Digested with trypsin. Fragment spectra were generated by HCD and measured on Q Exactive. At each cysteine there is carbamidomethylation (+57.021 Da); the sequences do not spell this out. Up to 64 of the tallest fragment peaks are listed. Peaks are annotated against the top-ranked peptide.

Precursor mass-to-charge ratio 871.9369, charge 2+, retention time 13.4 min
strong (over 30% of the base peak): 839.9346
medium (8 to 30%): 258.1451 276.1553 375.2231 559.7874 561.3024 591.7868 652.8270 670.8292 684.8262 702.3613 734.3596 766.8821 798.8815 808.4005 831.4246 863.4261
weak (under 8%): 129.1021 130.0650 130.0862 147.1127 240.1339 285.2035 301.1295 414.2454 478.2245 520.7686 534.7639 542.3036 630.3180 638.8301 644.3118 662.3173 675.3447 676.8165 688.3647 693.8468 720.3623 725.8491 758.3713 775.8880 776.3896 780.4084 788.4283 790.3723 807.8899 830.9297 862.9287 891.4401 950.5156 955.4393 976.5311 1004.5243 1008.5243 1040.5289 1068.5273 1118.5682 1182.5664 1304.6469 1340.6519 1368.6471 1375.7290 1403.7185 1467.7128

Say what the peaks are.
y1-18 (129.1021), y1-17 (130.0862), y1 (147.1127), y2-18 (258.1451), y2 (276.1553), b2 (285.2035), y3 (375.2231), b3 (414.2454), b7(2+) (478.2245), b8(2+) (534.7639), b4 (542.3036), y4 (561.3024), b9(2+) (591.7868), y5 (675.3447), b10(2+) (684.8262), b11-17(2+) (725.8491), b11(2+) (734.3596), a6 (780.4084), y6 (788.4283), b12-17(2+) (790.3723), b12(2+) (798.8815), b6 (808.4005), prec-64(2+) (839.9346), prec-18(2+) (862.9287), prec-17(2+) (863.4261), b7-64 (891.4401), b7 (955.4393), b8-64 (1004.5243), y8-64 (1008.5243), a8 (1040.5289), b8 (1068.5273), b9-64 (1118.5682), b9 (1182.5664), b10-64 (1304.6469), a10 (1340.6519), b10 (1368.6471), b11-64 (1403.7185), b11 (1467.7128)

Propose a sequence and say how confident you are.
RKEQEHM(+15.99)INWVEK, near certain, 99%

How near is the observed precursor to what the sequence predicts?
Referenced to the computed m/z of 871.9358, the error is +1.3 ppm.

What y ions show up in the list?
y1, y2, y3, y4, y5 and y6.